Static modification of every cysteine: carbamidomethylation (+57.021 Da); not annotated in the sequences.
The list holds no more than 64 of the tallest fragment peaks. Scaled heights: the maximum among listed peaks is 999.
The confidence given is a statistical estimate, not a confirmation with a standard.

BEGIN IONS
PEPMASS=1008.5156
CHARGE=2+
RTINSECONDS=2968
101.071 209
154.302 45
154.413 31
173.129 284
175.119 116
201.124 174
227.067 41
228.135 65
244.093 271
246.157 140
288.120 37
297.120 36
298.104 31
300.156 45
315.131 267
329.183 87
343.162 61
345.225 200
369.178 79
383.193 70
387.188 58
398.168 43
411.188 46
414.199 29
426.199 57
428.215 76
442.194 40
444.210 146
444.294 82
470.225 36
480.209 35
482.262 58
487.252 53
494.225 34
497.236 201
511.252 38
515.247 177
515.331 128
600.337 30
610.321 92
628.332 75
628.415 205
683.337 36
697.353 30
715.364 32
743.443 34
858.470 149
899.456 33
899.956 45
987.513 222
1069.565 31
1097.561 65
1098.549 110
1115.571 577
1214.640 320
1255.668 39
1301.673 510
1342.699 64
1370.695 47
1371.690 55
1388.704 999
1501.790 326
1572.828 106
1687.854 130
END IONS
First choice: TVQDALSSVQES(+27.99)DIAVVAR (90%)
Elemental formula: C84H142N24O33 | Monoisotopic mass: 2015.0171 Da | Explained intensity: 89% | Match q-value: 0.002 | Protein match: Apolipoprotein C-III (Apoc3, P33622) | Location: 42-60 | Precursor neutral mass: 2015.017 Da
Matched peaks: 101.071 -> imm Q; 173.129 -> a2; 175.119 -> y1; 201.124 -> b2; 228.135 -> internal VQ; 244.093 -> internal QD; 246.157 -> y2; 300.156 -> internal DAL; 315.131 -> internal QDA; 329.183 -> b3; 343.162 -> internal VQD; 345.225 -> y3; 387.188 -> internal DALS; 414.199 -> internal VQDA; 426.199 -> b4-H2O; 428.215 -> internal QDAL; 444.210 -> b4; 444.294 -> y4; 487.252 -> a5; 497.236 -> b5-H2O; 515.247 -> b5; 515.331 -> y5; 600.337 -> a6; 610.321 -> b6-H2O; 628.332 -> b6; 628.415 -> y6; 697.353 -> b7-H2O; 715.364 -> b7; 743.443 -> y7; 858.470 -> y8; 899.456 -> y17-H2O 2+; 899.956 -> y17-H2O 2+ isotope; 987.513 -> y9; 1097.561 -> y10-H2O; 1098.549 -> y10-NH3; 1115.571 -> y10; 1214.640 -> y11; 1301.673 -> y12; 1370.695 -> y13-H2O; 1371.690 -> y13-NH3; 1388.704 -> y13; 1501.790 -> y14; 1572.828 -> y15; 1687.854 -> y16

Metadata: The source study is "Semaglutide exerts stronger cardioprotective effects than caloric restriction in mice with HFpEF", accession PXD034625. This one is from Mus musculus. Sample details: material: blood plasma. Digest: trypsin. Fragment ions were generated by HCD.